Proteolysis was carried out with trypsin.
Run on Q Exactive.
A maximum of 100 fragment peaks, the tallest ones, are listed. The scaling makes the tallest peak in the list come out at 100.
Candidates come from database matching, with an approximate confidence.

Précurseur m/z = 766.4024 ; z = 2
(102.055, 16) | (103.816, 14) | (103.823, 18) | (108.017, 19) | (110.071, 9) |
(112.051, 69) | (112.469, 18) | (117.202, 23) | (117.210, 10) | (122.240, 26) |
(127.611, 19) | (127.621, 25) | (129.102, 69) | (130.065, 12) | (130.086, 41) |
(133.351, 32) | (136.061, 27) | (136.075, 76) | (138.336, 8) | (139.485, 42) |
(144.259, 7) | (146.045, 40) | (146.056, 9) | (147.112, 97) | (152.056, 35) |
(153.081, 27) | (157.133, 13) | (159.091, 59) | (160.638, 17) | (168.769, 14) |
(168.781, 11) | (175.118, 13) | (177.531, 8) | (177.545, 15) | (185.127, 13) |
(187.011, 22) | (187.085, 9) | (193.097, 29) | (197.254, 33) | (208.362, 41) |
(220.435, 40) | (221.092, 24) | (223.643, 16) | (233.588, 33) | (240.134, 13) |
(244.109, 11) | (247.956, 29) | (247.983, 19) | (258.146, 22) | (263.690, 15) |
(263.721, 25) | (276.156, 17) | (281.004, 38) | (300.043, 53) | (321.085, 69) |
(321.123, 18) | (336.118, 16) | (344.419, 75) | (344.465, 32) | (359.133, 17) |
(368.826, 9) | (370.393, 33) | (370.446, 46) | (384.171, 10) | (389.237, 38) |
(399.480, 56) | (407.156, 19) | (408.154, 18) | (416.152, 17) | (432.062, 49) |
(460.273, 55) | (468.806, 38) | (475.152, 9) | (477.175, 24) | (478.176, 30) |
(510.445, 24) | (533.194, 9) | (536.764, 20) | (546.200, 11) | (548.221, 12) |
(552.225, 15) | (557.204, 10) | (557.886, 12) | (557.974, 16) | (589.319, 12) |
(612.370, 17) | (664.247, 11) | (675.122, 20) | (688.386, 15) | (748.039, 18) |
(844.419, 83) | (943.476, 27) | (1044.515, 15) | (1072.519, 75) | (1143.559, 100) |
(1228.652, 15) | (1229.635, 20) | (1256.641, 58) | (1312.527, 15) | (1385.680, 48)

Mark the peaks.
y1 147.112
y2 276.156
y3 389.237
y4 460.273
y5 589.319
y6 688.386
b7 844.419
b8 943.476
b9 1072.519
b9(2+) 536.764
b10 1143.559
b11 1256.641
b12 1385.680
y1-H2O 129.102
y1-NH3 130.086
y2-H2O 258.146
a11 1228.652
immonium E 102.055

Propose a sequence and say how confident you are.
RTLTQEDVEALEK
Assignment confidence: confident, 99%

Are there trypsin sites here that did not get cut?
1: after R1.

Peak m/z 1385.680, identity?
m/z 1385.680 is labelled b12, which refers to the first 12 residues (RTLTQEDVEALE), charge 1+.